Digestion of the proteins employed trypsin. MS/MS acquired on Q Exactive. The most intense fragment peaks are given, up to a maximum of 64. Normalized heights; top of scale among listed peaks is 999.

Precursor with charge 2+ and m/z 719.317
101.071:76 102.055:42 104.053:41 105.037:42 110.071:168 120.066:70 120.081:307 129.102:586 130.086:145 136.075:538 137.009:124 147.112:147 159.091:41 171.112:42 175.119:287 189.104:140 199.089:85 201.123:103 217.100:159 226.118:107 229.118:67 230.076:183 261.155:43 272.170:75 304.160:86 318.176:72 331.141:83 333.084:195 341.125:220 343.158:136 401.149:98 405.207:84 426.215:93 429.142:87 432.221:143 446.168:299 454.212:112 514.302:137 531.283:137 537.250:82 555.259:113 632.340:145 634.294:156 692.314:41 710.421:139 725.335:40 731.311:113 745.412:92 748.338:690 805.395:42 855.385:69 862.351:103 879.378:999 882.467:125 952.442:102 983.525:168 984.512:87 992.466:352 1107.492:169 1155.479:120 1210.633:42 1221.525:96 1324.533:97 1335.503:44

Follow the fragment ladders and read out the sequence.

With m/z 719.317 and charge 2+, the precursor has a neutral mass of 1436.619 Da.

Series: y; read from: C-terminus; start: water plus a proton (19.018):
y1 175.119: +156.101 = R
y2 304.160: +129.041 = E
y3 432.221: +128.061 = Q
y4 531.283: +99.062 = V
y5 634.294: +103.011 = C
y6 748.338: +114.044 = N
y7 879.378: +131.040 = M
y8 992.466: +113.088 = L/I
y9 1107.492: +115.026 = D
y10 1221.525: +114.033 = N
y11 1324.533: +103.008 = C
MH+ minus the last y ion: 113.09 = L/I

b-ion ladder, read starting at the N-terminus, from a single proton (1.007):
b2 217.100: +216.093 = a gap that could be D + T, or E + S
b3 331.141: +114.041 = N
b4 446.168: +115.027 = D

The sequence assigned to this spectrum is LCNDLMNCVQER, and its computed mass is 1436.621 Da. Caveat: nothing in these steps tells L from I.

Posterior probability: 0.99
Explained peaks: 879.378 (y7) | 748.338 (y6) | 992.466 (y8) | 446.168 (b4) | 175.119 (y1) | 333.084 (int(CND)) | 230.076 (int(ND)) | 1107.492 (y9) | 217.100 (b2) | 634.294 (y5) | 432.221 (y3) | 189.104 (a2) | 531.283 (y4) | 343.158 (int(NDL)) | 731.311 (y6-NH3) | 201.123 (int(DL-CO)) | 862.351 (y7-NH3) | 1324.533 (y11) | 1221.525 (y10) | 429.142 (b4-NH3) | 304.160 (y2) | 199.089 (b2-H2O) | 331.141 (b3) | 101.071 (Imm-Q) | 229.118 (int(DL)) | 102.055 (Imm-E) | 104.053 (Imm-M)